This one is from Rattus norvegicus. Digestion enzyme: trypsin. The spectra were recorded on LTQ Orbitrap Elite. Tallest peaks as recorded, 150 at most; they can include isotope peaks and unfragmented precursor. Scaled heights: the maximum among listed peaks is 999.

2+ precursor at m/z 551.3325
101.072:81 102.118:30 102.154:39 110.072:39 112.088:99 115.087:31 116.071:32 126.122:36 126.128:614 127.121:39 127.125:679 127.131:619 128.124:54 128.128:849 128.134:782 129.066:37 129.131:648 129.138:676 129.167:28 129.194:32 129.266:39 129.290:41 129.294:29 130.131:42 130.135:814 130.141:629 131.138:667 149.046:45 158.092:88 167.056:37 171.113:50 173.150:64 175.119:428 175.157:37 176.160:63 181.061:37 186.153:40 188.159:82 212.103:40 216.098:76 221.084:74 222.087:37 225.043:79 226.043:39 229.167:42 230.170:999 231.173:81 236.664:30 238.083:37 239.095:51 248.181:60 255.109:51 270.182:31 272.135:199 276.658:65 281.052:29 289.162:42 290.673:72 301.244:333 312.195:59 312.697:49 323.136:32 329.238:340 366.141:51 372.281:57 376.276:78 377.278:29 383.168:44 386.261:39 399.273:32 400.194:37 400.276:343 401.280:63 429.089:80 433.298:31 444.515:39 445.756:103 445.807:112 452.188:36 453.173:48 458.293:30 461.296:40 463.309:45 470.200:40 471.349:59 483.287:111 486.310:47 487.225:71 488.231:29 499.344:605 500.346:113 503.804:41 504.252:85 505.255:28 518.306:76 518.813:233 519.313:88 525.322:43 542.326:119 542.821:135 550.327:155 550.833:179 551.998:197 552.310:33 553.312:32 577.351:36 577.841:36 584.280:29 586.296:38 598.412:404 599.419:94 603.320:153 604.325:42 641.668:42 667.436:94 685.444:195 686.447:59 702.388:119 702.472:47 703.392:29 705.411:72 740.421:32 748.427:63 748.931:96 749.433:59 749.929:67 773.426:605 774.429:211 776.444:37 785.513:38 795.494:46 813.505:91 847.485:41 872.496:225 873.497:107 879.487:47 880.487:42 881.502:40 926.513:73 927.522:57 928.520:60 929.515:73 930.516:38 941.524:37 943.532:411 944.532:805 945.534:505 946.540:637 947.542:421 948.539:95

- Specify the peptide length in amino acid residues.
  8 residues.

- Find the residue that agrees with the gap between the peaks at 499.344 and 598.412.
  Here the gap is 99.068, a match for valine (V) with its residue mass of 99.068.

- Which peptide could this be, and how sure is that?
  [TMT6plex]-VAVVSQNR (confident)

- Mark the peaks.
  m/z 230.170: whole tag
m/z 128.128: reporter
m/z 130.135: reporter
m/z 128.134: reporter
m/z 127.125: reporter
m/z 129.138: reporter
m/z 131.138: reporter
m/z 129.131: reporter
m/z 130.141: reporter
m/z 127.131: reporter
m/z 126.128: reporter
m/z 499.344: b3
m/z 773.426: y7
m/z 175.119: y1
m/z 598.412: b4
m/z 400.276: b2
m/z 329.238: b1
m/z 301.244: a1
m/z 774.429: y7 13C
m/z 272.135: y2-NH3
m/z 685.444: b5
m/z 603.320: y5
m/z 542.821: parent-NH3^2
m/z 542.326: parent-H2O^2
m/z 702.388: y6
m/z 500.346: b3 13C
m/z 112.088: immonium R-NH3
m/z 667.436: b5-H2O
m/z 599.419: b4 13C
m/z 813.505: b6
m/z 158.092: y1-NH3
m/z 504.252: y4
m/z 101.072: immonium Q
m/z 231.173: whole tag 13C
m/z 216.098: int SQ
m/z 487.225: y4-NH3
m/z 401.280: b2 13C
m/z 471.349: a3
m/z 686.447: b5 13C
m/z 372.281: a2
m/z 128.124: reporter
m/z 171.113: int AV
m/z 795.494: b6-H2O
m/z 289.162: y2
m/z 604.325: y5 13C
m/z 130.131: reporter
m/z 127.121: reporter
m/z 785.513: a6
m/z 586.296: y5-NH3
m/z 400.194: y3-NH3
m/z 126.122: reporter
m/z 270.182: int AVV
m/z 703.392: y6 13C
m/z 488.231: y4-NH3 13C
m/z 505.255: y4 13C

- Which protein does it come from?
  Acetyl-CoA acetyltransferase, cytosolic (Acat2, Q5XI22), residues 181 to 188; number of other genes with the same peptide: 4.